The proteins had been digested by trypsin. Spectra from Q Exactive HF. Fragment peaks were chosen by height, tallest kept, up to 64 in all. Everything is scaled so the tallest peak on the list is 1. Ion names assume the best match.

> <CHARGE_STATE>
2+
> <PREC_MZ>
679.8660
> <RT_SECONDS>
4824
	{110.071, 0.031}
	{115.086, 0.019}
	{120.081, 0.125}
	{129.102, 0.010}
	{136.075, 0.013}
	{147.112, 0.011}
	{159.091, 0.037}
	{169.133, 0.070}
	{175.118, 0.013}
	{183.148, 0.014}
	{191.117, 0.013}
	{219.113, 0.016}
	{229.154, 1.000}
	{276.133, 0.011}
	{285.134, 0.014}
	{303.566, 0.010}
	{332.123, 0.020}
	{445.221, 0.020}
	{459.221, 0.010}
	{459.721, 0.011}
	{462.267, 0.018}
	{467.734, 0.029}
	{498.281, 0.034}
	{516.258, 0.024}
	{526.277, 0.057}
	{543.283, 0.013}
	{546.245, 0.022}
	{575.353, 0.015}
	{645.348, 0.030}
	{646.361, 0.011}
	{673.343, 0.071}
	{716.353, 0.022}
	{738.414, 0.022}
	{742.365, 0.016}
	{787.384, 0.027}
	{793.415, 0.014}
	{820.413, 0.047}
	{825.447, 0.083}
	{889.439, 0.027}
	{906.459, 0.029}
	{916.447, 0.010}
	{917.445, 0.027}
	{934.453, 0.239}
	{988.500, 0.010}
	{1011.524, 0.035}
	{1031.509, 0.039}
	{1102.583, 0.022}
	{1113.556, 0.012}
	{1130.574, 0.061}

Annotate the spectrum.
229.154 = y2+, 219.113 = b2+, 276.133 = b3+, 526.277 = b5+, 673.343 = b6+, 820.413 = b7+, 934.453 = b8+, 467.734 = b8++, 1031.509 = b9+, 516.258 = b9++, 1130.574 = b10+, 916.447 = b8-H2O+, 459.221 = b8-NH3++, 1113.556 = b10-NH3+, 191.117 = a2+, 498.281 = a5+, 645.348 = a6+, 906.459 = a8+, 1102.583 = a10+, 285.134 = internal HF, 546.245 = internal HFFN, 110.071 = H immonium, 120.081 = F immonium, 459.721 = b8-NH3++ 13C

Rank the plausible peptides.
FAGLHFFNPVPL - 99%

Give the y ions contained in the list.
y2.

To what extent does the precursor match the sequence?
The m/z should be 679.8664 in theory, so the error is -0.6 ppm.

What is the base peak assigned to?
The annotation at m/z 229.154 is y2+, which stands for the last 2 residues (PL), charge 1+.